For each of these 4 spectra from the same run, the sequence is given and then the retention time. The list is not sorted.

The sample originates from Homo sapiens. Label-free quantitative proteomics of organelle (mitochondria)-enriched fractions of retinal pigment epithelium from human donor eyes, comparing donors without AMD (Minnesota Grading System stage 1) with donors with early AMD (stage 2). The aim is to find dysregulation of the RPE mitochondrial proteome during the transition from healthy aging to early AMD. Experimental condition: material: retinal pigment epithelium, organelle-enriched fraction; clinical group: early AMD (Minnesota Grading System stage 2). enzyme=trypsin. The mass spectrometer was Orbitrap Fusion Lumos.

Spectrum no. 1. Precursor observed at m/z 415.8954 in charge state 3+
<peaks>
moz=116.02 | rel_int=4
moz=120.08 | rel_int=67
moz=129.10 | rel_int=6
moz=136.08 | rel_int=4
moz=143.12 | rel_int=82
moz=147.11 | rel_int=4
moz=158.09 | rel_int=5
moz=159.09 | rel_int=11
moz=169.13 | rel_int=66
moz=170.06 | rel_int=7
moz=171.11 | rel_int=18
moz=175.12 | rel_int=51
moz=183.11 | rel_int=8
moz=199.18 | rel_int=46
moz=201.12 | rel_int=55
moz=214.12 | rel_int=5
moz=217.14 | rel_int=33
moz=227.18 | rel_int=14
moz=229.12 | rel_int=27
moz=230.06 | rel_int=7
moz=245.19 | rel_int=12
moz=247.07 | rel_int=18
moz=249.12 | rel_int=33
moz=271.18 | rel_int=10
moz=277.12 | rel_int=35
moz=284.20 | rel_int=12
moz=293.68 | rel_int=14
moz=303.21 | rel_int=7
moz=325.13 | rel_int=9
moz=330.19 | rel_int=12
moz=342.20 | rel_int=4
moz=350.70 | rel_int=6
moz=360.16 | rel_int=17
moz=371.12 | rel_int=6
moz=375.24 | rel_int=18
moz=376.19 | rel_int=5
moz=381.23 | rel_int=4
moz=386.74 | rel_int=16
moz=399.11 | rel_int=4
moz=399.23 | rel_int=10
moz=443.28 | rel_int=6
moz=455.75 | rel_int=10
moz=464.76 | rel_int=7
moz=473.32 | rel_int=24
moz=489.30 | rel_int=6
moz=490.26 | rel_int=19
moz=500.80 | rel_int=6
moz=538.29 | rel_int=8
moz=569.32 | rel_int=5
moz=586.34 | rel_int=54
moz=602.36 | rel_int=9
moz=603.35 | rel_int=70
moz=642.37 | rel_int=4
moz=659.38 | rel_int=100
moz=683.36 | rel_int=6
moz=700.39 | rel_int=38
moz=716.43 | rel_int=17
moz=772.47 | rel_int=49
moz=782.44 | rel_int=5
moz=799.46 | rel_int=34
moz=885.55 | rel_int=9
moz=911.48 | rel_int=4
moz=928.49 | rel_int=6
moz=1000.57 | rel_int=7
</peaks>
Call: GLFEVNPWKR (confidence 0.99)
Annotation:
- 120.08: immonium F
- 143.12: a(2)
- 158.09: y(1)-NH3
- 159.09: immonium W
- 171.11: b(2)
- 175.12: y(1)
- 293.68: y(4)²⁺
- 303.21: y(2)
- 350.70: y(5)²⁺
- 376.19: int(FEV)
- 455.75: y(7)-H2O²⁺
- 464.76: y(7)²⁺
- 489.30: y(3)
- 538.29: y(8)²⁺
- 569.32: y(4)-NH3
- 586.34: y(4)
- 683.36: y(5)-NH3
- 700.39: y(5)
- 782.44: y(6)-NH3
- 799.46: y(6)
- 911.48: y(7)-NH3
- 928.49: y(7)
Apparently also in the isolation window: LMDLLGEGLKR (3+, m/z 415.57): b(3) 360.16, y(4) 473.32, y(5) 602.36, y(6) 659.38, y(7) 772.47, y(8) 885.55, y(9) 1000.57
RT: 73.8 min

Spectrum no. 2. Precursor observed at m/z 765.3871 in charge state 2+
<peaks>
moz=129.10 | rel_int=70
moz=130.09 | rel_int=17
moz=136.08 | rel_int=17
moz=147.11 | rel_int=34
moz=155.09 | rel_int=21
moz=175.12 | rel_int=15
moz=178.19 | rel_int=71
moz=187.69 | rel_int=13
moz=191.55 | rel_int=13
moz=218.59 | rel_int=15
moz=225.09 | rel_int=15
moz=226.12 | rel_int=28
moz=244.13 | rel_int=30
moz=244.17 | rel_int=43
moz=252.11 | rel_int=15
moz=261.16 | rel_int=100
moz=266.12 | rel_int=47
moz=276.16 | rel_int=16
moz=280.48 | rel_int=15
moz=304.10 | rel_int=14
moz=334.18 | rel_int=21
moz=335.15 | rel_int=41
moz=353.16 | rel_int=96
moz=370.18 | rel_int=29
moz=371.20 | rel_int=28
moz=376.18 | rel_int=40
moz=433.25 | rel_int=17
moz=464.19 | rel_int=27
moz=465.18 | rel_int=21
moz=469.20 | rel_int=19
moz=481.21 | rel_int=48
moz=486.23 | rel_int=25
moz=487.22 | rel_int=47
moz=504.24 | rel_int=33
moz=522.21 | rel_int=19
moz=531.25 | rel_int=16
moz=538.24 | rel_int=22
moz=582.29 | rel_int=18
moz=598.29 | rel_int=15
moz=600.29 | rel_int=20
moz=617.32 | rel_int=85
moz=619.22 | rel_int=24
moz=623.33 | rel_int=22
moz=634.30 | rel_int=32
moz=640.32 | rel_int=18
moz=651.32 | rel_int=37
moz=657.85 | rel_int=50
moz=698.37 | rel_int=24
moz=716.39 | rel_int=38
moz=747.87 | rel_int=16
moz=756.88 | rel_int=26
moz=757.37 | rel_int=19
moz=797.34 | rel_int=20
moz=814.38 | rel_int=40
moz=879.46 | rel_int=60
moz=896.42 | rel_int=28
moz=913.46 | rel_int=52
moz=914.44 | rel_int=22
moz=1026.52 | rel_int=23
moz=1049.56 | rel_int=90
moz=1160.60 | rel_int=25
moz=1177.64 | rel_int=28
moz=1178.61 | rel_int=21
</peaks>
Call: TNHQGIYVLQDNK (confidence 0.99)
Annotation:
- 129.10: y(1)-H2O
- 130.09: y(1)-NH3
- 136.08: immonium Y
- 147.11: y(1)
- 244.13: y(2)-NH3
- 252.11: int(NH)
- 261.16: y(2)
- 266.12: int(HQ)
- 334.18: int(GIY)
- 335.15: b(3)-H2O
- 353.16: b(3)
- 376.18: y(3)
- 464.19: b(4)-NH3
- 481.21: b(4)
- 486.23: y(4)-H2O
- 487.22: y(4)-NH3
- 504.24: y(4)
- 538.24: b(5)
- 600.29: y(5)-NH3
- 617.32: y(5)
- 623.33: a(6)
- 634.30: b(6)-NH3
- 651.32: b(6)
- 657.85: y(11)²⁺
- 716.39: y(6)
- 756.88: precursor-NH3²⁺
- 814.38: b(7)
- 879.46: y(7)
- 896.42: b(8)-NH3
- 913.46: b(8)
- 1049.56: y(9)
- 1160.60: y(10)-NH3
RT: 34.3 min

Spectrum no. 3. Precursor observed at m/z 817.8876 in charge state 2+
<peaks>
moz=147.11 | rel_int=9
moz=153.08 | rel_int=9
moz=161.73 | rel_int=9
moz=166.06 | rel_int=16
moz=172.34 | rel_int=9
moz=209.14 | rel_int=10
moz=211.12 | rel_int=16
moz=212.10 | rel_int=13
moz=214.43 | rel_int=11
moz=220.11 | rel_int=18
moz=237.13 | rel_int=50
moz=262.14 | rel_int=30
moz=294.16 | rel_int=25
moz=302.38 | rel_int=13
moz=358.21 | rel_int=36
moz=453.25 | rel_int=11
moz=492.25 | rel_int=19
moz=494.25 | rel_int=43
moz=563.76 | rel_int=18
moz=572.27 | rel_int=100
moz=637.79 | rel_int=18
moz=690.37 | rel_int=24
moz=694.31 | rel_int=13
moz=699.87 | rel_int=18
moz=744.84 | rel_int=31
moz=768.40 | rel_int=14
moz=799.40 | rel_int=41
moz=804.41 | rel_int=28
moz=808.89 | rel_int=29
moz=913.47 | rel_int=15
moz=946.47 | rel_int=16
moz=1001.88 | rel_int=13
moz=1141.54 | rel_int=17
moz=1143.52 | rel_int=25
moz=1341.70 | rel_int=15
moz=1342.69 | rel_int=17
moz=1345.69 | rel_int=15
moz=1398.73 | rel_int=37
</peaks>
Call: ARHEPVNHSDMVDK (confidence 0.99)
Annotation:
- 147.11: y(1)
- 211.12: b(2)-NH3
- 262.14: y(2)
- 492.25: y(4)
- 494.25: b(4)
- 563.76: b(10)-NH3²⁺
- 572.27: b(10)²⁺
- 637.79: b(11)²⁺
- 690.37: b(6)
- 694.31: y(6)
- 744.84: b(13)²⁺
- 804.41: b(7)
- 808.89: precursor-H2O²⁺
- 1141.54: y(10)
- 1143.52: b(10)
RT: 21.9 min

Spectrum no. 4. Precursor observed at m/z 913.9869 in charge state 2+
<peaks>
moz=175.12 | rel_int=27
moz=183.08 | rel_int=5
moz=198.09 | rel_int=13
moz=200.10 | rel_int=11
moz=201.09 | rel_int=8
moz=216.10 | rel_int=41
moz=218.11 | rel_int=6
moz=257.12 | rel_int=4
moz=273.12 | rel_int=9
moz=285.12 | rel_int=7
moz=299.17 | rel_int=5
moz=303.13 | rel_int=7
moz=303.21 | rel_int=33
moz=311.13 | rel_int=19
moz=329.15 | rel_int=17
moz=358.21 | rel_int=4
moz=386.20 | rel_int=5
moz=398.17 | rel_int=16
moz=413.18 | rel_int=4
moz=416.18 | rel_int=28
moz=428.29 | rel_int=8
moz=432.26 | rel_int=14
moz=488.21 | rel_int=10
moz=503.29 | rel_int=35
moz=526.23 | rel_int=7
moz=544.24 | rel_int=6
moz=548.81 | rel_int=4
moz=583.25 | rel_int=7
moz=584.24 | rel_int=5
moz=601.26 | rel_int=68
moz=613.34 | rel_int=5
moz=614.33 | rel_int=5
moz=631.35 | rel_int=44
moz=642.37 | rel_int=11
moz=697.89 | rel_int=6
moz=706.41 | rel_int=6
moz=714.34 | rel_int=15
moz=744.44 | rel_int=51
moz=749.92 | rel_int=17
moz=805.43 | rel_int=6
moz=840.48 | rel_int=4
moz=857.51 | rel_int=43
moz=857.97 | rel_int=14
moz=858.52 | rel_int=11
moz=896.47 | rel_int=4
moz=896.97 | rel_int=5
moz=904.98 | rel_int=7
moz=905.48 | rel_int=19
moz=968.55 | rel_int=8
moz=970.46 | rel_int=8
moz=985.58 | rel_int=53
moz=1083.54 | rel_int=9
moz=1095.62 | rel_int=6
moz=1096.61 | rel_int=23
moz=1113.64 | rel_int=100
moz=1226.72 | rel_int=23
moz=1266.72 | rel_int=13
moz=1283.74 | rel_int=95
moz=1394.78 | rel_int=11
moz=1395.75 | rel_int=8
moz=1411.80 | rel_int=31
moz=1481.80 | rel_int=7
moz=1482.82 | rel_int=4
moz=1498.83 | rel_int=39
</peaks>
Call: (+42.01)-ASQSQGIQQLLQAEKR (confidence 0.99)
Annotation:
- 175.12: y(1)
- 183.08: b(2)-H2O
- 198.09: int(SQ-H2O)
- 200.10: int(QA)
- 201.09: b(2)
- 216.10: int(SQ)
- 257.12: int(QQ)
- 273.12: int(SQG)
- 285.12: int(SQS-H2O)
- 299.17: int(QGI)
- 303.13: int(SQS)
- 303.21: y(2)
- 311.13: b(3)-H2O
- 329.15: b(3)
- 386.20: int(SQGI)
- 398.17: b(4)-H2O
- 416.18: b(4)
- 432.26: y(3)
- 503.29: y(4)
- 526.23: b(5)-H2O
- 544.24: b(5)
- 548.81: y(9)-NH3²⁺
- 601.26: b(6)
- 613.34: y(5)-H2O
- 614.33: y(5)-NH3
- 631.35: y(5)
- 642.37: y(11)²⁺
- 697.89: y(12)-NH3²⁺
- 706.41: y(12)²⁺
- 714.34: b(7)
- 744.44: y(6)
- 749.92: y(13)²⁺
- 805.43: y(14)-NH3²⁺
- 904.98: precursor-H2O²⁺
- 905.48: precursor-NH3²⁺
- 968.55: y(8)-NH3
- 970.46: b(9)
- 985.58: y(8)
- 1083.54: b(10)
- 1095.62: y(9)-H2O
- 1096.61: y(9)-NH3
- 1113.64: y(9)
- 1226.72: y(10)
- 1266.72: y(11)-NH3
- 1283.74: y(11)
- 1394.78: y(12)-NH3
- 1411.80: y(12)
- 1481.80: y(13)-NH3
- 1498.83: y(13)
RT: 79.3 min